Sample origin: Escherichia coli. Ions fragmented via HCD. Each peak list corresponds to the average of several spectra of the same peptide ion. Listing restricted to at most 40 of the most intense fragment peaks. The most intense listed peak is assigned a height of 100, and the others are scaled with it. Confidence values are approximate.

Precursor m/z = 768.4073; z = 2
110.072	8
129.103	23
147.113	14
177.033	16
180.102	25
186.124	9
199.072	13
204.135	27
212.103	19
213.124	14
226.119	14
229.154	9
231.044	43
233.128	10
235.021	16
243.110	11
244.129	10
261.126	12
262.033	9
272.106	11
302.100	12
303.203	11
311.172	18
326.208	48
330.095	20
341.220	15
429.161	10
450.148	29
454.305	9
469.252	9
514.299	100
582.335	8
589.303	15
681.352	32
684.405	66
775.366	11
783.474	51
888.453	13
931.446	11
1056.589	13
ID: M[+15.9949]GFKCGIVGLPNVGK
Confidence: 0.99
Other possibilities: none
Mods: oxidation on M1 | Matched intensity: 41% | Backbone bonds with an ion: 7 of 14 | Order taken from the database: M1-K4, C5-I7, G9-L10, P11-N12
What each peak is:
m/z 129.103: y1-H2O
m/z 147.113: y1
m/z 186.124: y2-H2O
m/z 204.135: y2
m/z 303.203: y3
m/z 311.172: int PNV
m/z 514.299: y5
m/z 684.405: y7
m/z 783.474: y8
m/z 1056.589: y11